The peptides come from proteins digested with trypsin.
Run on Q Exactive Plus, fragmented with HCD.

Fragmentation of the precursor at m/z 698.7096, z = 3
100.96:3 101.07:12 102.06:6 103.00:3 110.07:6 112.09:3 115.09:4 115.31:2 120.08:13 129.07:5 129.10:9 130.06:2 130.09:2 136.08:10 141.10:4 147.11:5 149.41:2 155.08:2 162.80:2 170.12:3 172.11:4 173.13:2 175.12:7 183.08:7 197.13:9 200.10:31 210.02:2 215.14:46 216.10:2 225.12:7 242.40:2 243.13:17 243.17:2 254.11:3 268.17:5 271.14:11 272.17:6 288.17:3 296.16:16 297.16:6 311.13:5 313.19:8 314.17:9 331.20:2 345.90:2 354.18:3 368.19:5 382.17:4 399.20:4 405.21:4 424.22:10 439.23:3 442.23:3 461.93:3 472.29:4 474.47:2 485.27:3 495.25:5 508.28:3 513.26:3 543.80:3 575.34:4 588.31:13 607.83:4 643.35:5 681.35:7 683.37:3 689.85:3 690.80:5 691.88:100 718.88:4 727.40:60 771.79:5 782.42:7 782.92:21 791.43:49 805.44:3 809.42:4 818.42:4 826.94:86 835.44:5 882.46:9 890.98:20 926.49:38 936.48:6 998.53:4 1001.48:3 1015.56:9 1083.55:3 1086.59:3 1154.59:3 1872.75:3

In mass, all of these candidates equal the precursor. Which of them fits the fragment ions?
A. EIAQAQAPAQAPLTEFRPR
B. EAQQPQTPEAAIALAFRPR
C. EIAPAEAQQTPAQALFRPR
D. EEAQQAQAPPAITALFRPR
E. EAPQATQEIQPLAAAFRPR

The answer is A, EIAQAQAPAQAPLTEFRPR. Ion matches (b and y): 22 for A, 5 for B, 8 for C, 4 for D and 4 for E.

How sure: high, 99%
Peak annotations: 101.07 [immonium Q], 102.06 [a1], 112.09 [immonium R-NH3], 120.08 [immonium F], 172.11 [AQ-CO internal], 175.12 [y1], 200.10 [AQ internal], 215.14 [a2], 225.12 [b2-H2O], 243.13 [b2], 271.14 [AQA internal], 272.17 [y2], 288.17 [y4^2], 296.16 [b3-H2O], 297.16 [QAP internal], 313.19 [IAQ internal], 314.17 [b3], 368.19 [AQAP internal], 399.20 [AQAQ internal], 424.22 [b4-H2O], 442.23 [b4], 485.27 [a5], 495.25 [b5-H2O], 508.28 [y8^2], 513.26 [b5], 543.80 [y9^2], 575.34 [y4], 607.83 [y10^2], 643.35 [y11^2], 683.37 [y12-NH3^2], 691.88 [y12^2], 718.88 [y13-NH3^2], 727.40 [y13^2], 782.42 [y14-H2O^2], 782.92 [y14-NH3^2], 791.43 [y14^2], 805.44 [y6], 809.42 [b8], 818.42 [y15-NH3^2], 826.94 [y15^2], 882.46 [y16-NH3^2], 890.98 [y16^2], 926.49 [y17^2], 998.53 [y8-NH3], 1015.56 [y8], 1086.59 [y9]
Further peaks fit a co-eluting peptide: ELAFTFVNDGKR, 2+, precursor 698.86. Ions: 835.44 [y7], 936.48 [y8], 1083.55 [y9], 1154.59 [y10]